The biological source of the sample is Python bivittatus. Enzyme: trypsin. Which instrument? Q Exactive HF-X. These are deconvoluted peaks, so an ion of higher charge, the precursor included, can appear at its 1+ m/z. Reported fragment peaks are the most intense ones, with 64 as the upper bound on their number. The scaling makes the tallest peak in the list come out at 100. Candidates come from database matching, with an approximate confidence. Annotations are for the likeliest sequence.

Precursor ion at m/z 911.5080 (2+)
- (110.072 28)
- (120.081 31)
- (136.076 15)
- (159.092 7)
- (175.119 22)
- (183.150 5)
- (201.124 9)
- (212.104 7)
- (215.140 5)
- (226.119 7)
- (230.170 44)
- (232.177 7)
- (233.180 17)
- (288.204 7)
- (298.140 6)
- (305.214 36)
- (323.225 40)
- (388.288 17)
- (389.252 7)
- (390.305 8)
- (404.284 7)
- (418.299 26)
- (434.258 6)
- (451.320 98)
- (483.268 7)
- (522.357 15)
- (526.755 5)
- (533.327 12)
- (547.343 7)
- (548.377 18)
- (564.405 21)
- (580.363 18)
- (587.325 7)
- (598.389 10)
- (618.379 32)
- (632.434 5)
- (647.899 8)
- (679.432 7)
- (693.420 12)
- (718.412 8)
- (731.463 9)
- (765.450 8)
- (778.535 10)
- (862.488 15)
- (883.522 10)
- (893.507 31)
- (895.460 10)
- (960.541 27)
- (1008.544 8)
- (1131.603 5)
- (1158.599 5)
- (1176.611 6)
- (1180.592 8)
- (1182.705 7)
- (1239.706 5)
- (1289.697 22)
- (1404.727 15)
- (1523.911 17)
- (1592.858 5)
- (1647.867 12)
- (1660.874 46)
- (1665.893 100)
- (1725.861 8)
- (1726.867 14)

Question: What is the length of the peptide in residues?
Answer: 13 amino acid residues.

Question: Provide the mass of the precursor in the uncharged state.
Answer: Multiplying (m/z − 1.00728) by 2 gives a neutral mass of 1821.001 Da.

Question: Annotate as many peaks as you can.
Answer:
ion	m/z
y1 +R	175.12
y2 +L	288.20
y3 +T	389.25
y6 +SIQ[Deamidated]	718.41
y8 +LE	960.54
y10 +TD	1176.61
y11 +I	1289.70
y12 +D	1404.73
b1 +[TMTpro]-L	418.30
b2 +D	533.33
b5 +ITD	862.49
y10-H2O	1158.60
a1	390.31
cleaved tag	305.21

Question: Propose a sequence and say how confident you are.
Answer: [TMTpro]-LDITDLESIQ[Deamidated]TLR
ID confidence: highly likely

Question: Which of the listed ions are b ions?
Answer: b1, b2 and b5.

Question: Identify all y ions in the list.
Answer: y1, y2, y3, y6, y8, y10, y11 and y12.

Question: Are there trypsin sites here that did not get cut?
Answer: No missed sites.

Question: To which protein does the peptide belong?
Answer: carbonyl reductase (NADPH) (LOC103066276, A0A9F2N6T7), residues 61 to 73.